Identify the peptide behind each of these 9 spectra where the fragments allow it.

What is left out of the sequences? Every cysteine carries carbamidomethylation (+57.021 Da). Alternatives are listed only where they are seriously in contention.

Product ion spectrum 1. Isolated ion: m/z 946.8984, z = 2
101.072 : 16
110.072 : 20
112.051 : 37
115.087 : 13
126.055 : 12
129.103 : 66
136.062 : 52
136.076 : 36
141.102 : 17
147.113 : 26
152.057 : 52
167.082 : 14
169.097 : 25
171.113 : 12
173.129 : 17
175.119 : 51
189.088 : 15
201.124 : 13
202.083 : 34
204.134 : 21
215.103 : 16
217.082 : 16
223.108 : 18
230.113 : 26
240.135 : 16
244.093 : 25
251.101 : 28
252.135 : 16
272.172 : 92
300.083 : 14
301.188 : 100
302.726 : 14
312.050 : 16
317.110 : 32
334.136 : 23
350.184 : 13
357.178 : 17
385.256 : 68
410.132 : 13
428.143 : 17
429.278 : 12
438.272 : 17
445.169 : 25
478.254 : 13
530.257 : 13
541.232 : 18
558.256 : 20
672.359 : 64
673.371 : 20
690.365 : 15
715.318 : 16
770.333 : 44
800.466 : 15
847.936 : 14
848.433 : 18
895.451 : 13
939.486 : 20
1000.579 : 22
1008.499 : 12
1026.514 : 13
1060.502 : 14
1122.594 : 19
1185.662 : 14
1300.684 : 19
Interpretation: SNDQLLSPTS(ph)PPHS(ph)PR
Match confidence: toss-up, 50%
Other contenders: SNDQLLS(ph)PTSPPHS(ph)PR (toss-up, 45%)
Species: Neurospora crassa
Peak annotations for the leading candidate:
  101.072 immonium Q
  110.072 immonium H
  175.119 y1
  202.083 b2
  272.172 y2
  300.083 b3-NH3
  317.110 b3
  357.178 internal-DQL
  428.143 b4-NH3
  445.169 b4
  478.254 y4-H3PO4
  530.257 a5
  541.232 b5-NH3
  558.256 b5
  672.359 y6-H3PO4
  770.333 y6

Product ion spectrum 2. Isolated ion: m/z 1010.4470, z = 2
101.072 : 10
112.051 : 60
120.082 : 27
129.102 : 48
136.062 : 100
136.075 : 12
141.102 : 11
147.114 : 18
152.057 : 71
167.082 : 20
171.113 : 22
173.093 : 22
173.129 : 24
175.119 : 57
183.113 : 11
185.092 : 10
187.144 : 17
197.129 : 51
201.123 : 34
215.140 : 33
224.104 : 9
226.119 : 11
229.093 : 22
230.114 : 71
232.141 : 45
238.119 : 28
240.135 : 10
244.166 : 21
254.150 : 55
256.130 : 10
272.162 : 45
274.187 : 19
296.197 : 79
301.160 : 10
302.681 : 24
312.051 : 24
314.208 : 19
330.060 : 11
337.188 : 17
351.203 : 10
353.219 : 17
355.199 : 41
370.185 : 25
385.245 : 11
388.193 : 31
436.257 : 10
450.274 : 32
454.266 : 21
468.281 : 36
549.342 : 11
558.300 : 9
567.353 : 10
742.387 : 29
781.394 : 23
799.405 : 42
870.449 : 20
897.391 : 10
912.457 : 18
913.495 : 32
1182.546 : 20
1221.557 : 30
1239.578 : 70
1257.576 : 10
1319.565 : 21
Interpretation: LTVAT(ph)VGGGSEAGPSGLSS(ph)GR
Match confidence: likely, 75%
Other contenders: LTVATVGGGS(ph)EAGPSGLSS(ph)GR (long shot, 15%); LTVAT(ph)VGGGSEAGPSGLS(ph)SGR (long shot, 10%)
Species: Neurospora crassa
Peak annotations for the leading candidate:
  175.119 y1
  187.144 a2
  197.129 b2-H2O
  215.140 b2
  226.119 internal-AGP
  232.141 y2
  254.150 internal-TVA-H2O
  272.162 internal-TVA
  296.197 b3-H2O
  301.160 y3-H3PO4
  314.208 b3
  355.199 internal-PSGL
  385.245 b4
  388.193 y4-H3PO4
  468.281 b5-H3PO4
  558.300 y6-H3PO4
  567.353 b6-H3PO4
  742.387 y8-H3PO4
  799.405 y9-H3PO4
  870.449 y10-H3PO4
  897.391 y9
  1257.576 y15-H3PO4

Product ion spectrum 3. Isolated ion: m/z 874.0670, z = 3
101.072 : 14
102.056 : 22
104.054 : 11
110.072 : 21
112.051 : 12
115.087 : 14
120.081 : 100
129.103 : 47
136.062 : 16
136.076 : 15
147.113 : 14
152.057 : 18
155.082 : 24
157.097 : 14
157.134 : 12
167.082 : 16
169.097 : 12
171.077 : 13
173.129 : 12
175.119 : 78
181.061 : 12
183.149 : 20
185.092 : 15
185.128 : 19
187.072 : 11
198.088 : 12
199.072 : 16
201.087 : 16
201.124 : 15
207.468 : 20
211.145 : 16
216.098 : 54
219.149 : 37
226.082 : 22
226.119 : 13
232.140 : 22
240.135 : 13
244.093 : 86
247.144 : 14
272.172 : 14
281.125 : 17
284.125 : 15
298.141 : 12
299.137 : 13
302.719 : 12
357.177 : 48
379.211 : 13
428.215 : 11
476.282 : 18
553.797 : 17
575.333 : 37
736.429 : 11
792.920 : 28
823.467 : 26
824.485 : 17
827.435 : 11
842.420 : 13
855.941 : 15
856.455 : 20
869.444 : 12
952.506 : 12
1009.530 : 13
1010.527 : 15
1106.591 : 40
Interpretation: NELAELTS(ph)PTLTRPGSMS(ph)PVGFR
Match confidence: toss-up, 60%
Other contenders: NELAELTS(ph)PTLTRPGS(ph)MSPVGFR (long shot, 10%); NELAELT(ph)SPTLTRPGSMS(ph)PVGFR (long shot, 10%)
Peak annotations for the leading candidate:
  102.056 immonium E
  104.054 immonium M
  120.081 immonium F
  175.119 y1
  216.098 a2
  226.082 b2-H2O
  244.093 b2
  357.177 b3
  379.211 y3
  428.215 b4
  575.333 y5
  792.920 y15-H3PO4++

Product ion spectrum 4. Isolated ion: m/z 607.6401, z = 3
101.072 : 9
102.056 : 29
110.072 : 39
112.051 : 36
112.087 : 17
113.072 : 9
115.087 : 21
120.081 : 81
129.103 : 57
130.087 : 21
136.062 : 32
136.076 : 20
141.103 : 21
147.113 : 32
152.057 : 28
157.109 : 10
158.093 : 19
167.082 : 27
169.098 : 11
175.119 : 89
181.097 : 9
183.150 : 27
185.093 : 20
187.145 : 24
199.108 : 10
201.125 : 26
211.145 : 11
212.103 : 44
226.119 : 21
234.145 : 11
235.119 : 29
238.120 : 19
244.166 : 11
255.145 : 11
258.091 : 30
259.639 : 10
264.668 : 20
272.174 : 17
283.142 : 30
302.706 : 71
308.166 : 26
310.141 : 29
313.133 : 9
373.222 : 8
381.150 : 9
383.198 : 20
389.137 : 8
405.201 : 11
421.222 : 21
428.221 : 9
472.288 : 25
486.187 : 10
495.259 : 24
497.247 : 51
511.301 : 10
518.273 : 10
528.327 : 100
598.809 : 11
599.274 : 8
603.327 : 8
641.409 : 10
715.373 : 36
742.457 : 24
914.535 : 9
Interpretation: REQT(ph)PSGAATTIPQKR
Match confidence: very likely, 85%
Other contenders: REQTPS(ph)GAATTIPQKR (long shot, 5%)
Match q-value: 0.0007
Species: Neurospora crassa
Peak annotations for the leading candidate:
  101.072 immonium Q
  102.056 immonium E
  112.087 immonium R-NH3
  157.109 y1-H2O
  158.093 y1-NH3
  175.119 y1
  264.668 y4++
  381.150 b6-H2O++
  405.201 b8-H3PO4++
  497.247 b4-H3PO4
  511.301 y4-NH3
  528.327 y4
  641.409 y5
  742.457 y6
  914.535 y8

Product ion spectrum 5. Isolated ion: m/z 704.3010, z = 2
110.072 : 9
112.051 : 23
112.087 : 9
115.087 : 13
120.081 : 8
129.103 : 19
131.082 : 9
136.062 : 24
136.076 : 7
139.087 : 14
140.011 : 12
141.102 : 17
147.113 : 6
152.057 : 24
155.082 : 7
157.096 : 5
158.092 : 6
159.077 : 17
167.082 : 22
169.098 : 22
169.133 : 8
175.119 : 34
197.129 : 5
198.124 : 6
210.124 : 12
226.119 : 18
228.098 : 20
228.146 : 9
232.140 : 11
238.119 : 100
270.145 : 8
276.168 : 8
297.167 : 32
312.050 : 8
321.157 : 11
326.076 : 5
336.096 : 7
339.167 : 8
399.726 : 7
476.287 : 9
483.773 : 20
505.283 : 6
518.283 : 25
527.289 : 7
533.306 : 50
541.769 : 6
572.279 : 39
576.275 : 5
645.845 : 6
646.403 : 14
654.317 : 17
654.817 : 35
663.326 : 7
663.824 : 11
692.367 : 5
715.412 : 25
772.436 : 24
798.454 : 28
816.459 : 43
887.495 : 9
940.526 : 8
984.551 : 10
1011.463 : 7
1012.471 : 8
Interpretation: SAS(ph)PATS(ph)IGSLTR
Match confidence: very likely, 95%
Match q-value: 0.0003
Species: Neurospora crassa
Peak annotations:
  112.087 immonium R-NH3
  131.082 a2
  158.092 y1-NH3
  159.077 b2
  175.119 y1
  228.098 b3-H3PO4
  270.145 internal-PAT
  276.168 y2
  326.076 b3
  336.096 internal-AS(ph)P
  476.287 y4
  533.306 y5
  541.769 y10++
  576.275 y11-H3PO4++
  715.412 y7-H3PO4
  816.459 y8-H3PO4
  887.495 y9-H3PO4
  984.551 y10-H3PO4

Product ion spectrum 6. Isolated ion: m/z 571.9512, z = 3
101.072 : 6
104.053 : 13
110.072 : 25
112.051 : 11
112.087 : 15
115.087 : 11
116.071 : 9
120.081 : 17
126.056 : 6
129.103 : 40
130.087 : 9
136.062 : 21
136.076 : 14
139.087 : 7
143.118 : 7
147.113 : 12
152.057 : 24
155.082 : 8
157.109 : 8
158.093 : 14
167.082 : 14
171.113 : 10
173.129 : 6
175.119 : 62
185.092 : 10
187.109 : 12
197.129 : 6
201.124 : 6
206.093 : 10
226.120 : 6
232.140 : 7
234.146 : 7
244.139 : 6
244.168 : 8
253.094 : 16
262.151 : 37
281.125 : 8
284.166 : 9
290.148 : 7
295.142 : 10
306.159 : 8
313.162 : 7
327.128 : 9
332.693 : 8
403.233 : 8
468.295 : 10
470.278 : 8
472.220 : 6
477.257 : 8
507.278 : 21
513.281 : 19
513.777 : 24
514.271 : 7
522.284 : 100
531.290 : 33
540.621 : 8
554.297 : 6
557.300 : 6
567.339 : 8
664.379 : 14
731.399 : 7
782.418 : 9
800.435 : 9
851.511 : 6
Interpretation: KPVGT(ph)PSTAMPPPPTR
Match confidence: toss-up, 40%
Other contenders: KPVGTPST(ph)AMPPPPTR (long shot, 25%); KPVGTPS(ph)TAMPPPPTR (long shot, 20%)
Species: Neurospora crassa
Peak annotations for the leading candidate:
  104.053 immonium M
  112.087 immonium R-NH3
  157.109 y1-H2O
  158.093 y1-NH3
  175.119 y1
  284.166 y5++
  332.693 y6++
  470.278 y4
  664.379 y6

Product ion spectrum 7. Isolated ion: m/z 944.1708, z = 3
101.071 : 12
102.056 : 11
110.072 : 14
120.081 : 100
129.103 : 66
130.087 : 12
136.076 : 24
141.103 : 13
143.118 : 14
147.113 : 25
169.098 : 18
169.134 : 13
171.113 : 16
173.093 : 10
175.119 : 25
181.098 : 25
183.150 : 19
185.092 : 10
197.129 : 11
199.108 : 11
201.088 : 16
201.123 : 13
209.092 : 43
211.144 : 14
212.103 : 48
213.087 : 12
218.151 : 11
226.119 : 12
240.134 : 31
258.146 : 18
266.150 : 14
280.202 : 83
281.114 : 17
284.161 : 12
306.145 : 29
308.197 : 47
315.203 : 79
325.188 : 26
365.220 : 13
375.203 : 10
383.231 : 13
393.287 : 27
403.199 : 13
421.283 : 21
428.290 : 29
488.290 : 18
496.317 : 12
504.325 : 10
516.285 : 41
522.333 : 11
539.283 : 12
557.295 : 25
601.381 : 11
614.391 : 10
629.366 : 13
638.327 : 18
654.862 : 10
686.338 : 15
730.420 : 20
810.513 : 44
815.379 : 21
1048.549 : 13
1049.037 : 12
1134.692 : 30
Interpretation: (pyro)-QPPPLITSLQSAGLET(ph)PNLPVSVLPAK
Match confidence: likely, 75%
Other contenders: (pyro)-QPPPLITS(ph)LQSAGLETPNLPVSVLPAK (long shot, 10%); (pyro)-QPPPLITSLQS(ph)AGLETPNLPVSVLPAK (long shot, 10%)
Species: Neurospora crassa
Peak annotations for the leading candidate:
  101.071 immonium Q
  102.056 immonium E
  129.103 y1-H2O
  130.087 y1-NH3
  147.113 y1
  181.098 a2
  201.123 y2-NH3
  209.092 b2
  218.151 y2
  266.150 internal-PVS-H2O
  284.161 internal-PVS
  306.145 b3
  308.197 internal-PPL
  315.203 y3
  325.188 internal-PNL
  375.203 a4
  383.231 internal-PVSV
  403.199 b4
  421.283 internal-PPLI
  428.290 y4
  488.290 a5
  496.317 internal-PVSVL
  516.285 b5
  522.333 internal-PPLIT
  614.391 y6
  629.366 b6
  730.420 b7
  810.513 y8
  1134.692 y11

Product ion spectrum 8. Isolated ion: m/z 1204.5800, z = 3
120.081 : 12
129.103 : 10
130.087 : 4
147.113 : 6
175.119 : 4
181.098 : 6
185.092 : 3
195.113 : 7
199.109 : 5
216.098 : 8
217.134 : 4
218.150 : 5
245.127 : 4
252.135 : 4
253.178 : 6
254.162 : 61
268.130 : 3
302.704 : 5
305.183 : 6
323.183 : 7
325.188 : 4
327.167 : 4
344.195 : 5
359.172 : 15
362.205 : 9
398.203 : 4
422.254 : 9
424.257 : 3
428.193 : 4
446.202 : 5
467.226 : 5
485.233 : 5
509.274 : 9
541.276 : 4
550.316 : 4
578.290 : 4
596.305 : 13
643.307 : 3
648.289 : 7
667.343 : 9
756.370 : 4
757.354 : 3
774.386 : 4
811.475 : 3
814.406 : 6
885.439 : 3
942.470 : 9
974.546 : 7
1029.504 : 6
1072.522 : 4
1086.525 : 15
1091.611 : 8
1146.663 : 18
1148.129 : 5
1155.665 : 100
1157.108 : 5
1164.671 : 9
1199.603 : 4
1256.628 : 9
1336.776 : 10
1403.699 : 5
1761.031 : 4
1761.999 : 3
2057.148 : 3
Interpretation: TNPFNSITTPGGLVS(ph)PTAGASSAFGLGSGAFASFGSAK
Match confidence: toss-up, 45%
Other contenders: TNPFNSITT(ph)PGGLVSPTAGASSAFGLGSGAFASFGSAK (long shot, 25%); TNPFNSITTPGGLVSPTAGAS(ph)SAFGLGSGAFASFGSAK (long shot, 5%); TNPFNSITTPGGLVSPTAGASS(ph)AFGLGSGAFASFGSAK (long shot, 5%)
Species: Neurospora crassa
Peak annotations for the leading candidate:
  120.081 immonium F
  129.103 y1-H2O
  130.087 y1-NH3
  147.113 y1
  216.098 b2
  218.150 y2
  305.183 y3
  325.188 internal-PGGL
  327.167 internal-PTAG
  344.195 y4-H2O
  359.172 internal-NPF
  362.205 y4
  398.203 internal-PTAGA
  424.257 internal-PGGLV
  446.202 internal-PFNS
  485.233 internal-PTAGAS
  509.274 y5
  578.290 y6-H2O
  596.305 y6
  667.343 y7
  756.370 b7-H2O
  757.354 b7-NH3
  774.386 b7
  814.406 y8
  885.439 y9
  942.470 y10
  1029.504 y11
  1086.525 y12
  1199.603 y13
  1256.628 y14
  1403.699 y15

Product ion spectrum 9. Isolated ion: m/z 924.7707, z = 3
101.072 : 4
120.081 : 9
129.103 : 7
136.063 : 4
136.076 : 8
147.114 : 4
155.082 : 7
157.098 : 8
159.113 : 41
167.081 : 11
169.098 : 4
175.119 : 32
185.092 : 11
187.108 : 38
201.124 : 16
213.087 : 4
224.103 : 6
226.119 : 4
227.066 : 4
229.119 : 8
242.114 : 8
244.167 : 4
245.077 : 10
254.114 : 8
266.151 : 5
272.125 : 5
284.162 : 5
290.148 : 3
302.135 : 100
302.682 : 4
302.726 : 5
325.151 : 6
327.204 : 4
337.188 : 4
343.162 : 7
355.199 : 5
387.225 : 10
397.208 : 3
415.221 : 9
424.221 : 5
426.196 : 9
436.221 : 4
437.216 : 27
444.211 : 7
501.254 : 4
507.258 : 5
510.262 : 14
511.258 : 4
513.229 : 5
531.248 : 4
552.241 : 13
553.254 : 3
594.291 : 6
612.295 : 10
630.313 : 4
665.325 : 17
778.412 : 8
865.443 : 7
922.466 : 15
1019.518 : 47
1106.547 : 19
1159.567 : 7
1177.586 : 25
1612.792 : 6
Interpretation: SVDLPSSATSVTS(ph)PSVASPGSILDFDR
Match confidence: toss-up, 45%
Other contenders: SVDLPSSATSVT(ph)SPSVASPGSILDFDR (long shot, 10%); SVDLPS(ph)SATSVTSPSVASPGSILDFDR (long shot, 10%); SVDLPSSATS(ph)VTSPSVASPGSILDFDR (long shot, 10%)
Peak annotations for the leading candidate:
  120.081 immonium F
  155.082 internal-PG
  157.098 internal-PS-CO
  159.113 a2
  167.081 internal-PS-H2O
  169.098 b2-H2O
  175.119 y1
  185.092 internal-PS
  187.108 b2
  201.124 internal-VT
  224.103 internal-SPG-H2O
  229.119 internal-DL
  242.114 internal-SPG
  254.114 internal-PSS-H2O
  266.151 internal-PSV-H2O
  272.125 internal-PSS
  284.162 internal-PSV
  290.148 y2
  302.135 b3
  343.162 internal-PSSA
  355.199 internal-PSVA
  387.225 a4
  397.208 b4-H2O
  415.221 b4
  424.221 y7-H2O++
  437.216 y3
  444.211 internal-PSSAT
  501.254 y9-H2O++
  510.262 y9++
  552.241 y4
  630.313 y12-NH3++
  665.325 y5
  778.412 y6
  865.443 y7
  922.466 y8
  1019.518 y9
  1106.547 y10
  1159.567 y11-H2O
  1177.586 y11

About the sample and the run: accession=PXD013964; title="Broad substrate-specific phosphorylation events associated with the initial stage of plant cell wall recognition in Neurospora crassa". Biological source: Neurospora crassa. The study asks how Neurospora crassa changes protein phosphorylation in the first minutes after sensing plant cell wall-related sugars. Sucrose-grown wild-type mycelium was starved briefly, then shifted for 2 min to D-galacturonic acid plus L-rhamnose, D-glucose, D-xylose, cellobiose or glucomannodextrins, or kept for 1 h without carbon, with 4 biological replicates. Global proteome and IMAC-enriched phosphoproteome were measured label-free. Protease for the digest: trypsin. MS/MS acquired on Q Exactive.